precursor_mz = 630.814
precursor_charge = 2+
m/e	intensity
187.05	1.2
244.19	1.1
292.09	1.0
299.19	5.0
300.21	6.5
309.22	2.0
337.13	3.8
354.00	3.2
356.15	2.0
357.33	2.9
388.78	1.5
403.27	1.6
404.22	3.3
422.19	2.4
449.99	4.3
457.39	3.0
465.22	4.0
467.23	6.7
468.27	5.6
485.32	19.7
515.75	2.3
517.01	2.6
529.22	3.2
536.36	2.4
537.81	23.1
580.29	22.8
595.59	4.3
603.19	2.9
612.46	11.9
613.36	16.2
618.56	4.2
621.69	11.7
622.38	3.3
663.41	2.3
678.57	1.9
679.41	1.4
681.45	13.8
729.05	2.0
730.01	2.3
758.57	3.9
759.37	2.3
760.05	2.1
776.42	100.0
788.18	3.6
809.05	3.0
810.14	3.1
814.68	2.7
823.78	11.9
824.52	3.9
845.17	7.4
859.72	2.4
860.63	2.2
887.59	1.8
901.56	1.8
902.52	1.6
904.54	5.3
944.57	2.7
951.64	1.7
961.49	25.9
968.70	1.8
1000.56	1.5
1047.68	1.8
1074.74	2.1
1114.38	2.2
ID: GEIGQPVN(deam)GFNK (98%)
Chemical formula: C55H85N15O19; Calculated mass: 1259.6146 Da; Source protein: Pyruvate carboxylase (pycA, A0A0H3JRU9); Organism: Staphylococcus aureus; Neutral mass: 1259.613 Da; Order not shown by the fragments: G1-E2, P6-V7, G9-F10, N11-K12
Interpreted peaks: 776.42 [y7] | 961.49 [y9] | 537.81 [y10^2] | 580.29 [y5] | 485.32 [b5] | 681.45 [b7] | 621.69 [parent-18^2] | 467.23 [b5-18] | 300.21 [b3] | 904.54 [y8] | 465.22 [y4] | 457.39 [a5] | 357.33 [b4] | 944.57 [y9-17] | 663.41 [b7-18] | 1074.74 [y10] | 1000.56 [b10]

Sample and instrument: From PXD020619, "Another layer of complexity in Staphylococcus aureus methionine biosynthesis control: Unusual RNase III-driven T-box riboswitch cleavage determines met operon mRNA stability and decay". The sample was sourced from Staphylococcus aureus subsp. aureus str. Newman. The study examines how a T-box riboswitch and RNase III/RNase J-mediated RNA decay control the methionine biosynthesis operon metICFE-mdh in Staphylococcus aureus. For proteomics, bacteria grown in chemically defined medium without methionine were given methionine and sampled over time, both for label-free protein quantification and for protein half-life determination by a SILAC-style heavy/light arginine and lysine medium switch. The digest was prepared with trypsin. Fragments were measured at unit resolution, so match them within 0.5 m/z.